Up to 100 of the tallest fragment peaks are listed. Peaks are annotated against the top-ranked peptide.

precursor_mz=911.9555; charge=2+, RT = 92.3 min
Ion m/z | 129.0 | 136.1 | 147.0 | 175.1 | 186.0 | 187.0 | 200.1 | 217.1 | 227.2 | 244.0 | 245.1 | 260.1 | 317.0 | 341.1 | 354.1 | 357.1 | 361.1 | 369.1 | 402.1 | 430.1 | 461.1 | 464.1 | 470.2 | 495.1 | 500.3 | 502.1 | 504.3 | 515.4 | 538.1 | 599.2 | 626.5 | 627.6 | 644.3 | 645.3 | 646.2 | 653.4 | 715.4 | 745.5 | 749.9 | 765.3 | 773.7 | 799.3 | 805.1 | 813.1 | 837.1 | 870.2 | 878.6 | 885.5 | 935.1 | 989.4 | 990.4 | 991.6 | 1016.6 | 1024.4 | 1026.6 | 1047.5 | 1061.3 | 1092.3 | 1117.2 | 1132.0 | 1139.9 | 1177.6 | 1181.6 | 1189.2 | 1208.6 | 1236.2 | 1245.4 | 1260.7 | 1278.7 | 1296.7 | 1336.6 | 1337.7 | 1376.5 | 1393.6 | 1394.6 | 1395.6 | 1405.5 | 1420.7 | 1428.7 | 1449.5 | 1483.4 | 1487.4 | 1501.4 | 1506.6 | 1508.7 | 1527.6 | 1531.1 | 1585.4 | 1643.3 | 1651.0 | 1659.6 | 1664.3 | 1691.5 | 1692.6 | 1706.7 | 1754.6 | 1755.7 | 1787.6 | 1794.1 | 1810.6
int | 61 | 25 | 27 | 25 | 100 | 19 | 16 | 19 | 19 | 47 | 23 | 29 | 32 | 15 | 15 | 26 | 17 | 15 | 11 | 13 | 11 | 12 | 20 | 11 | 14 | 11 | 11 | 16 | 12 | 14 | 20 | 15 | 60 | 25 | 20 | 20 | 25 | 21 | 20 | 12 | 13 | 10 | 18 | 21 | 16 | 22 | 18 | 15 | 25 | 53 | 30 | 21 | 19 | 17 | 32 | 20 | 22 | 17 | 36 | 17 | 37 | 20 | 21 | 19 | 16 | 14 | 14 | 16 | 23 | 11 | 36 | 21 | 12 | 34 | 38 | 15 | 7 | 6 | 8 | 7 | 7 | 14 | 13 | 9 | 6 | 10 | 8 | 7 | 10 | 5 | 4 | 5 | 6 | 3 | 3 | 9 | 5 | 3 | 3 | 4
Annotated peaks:
y1-H2O 129.0
y1 147.0
b2 186.0
y2 260.1
b3 317.0
a4 402.1
b4 430.1
y5 644.3
y5 isotope 645.3
b7-H2O 715.4
y8 989.4
y8 isotope 990.4
y10 1177.6
y11 1278.7
y12-NH3 1376.5
y12 1393.6
y13 1506.6
b15-NH3 1659.6
Rank 1: GQMLDTSTPTFPTWIK
Chance of being right: 99%
Mods: none | Formula: C83H127N19O25S | Error: -0.4 ppm

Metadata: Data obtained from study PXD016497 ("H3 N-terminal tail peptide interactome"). The material is from Xenopus laevis. Conditions of this sample: material: egg extract; extract: biotinylated H3.3 N-terminal tail peptide pull-down, streptavidin beads. Peptides were produced with trypsin as the protease. Spectra from Orbitrap Fusion, fragmentation method HCD. Fragments were measured at unit resolution, so match them within 0.5 m/z.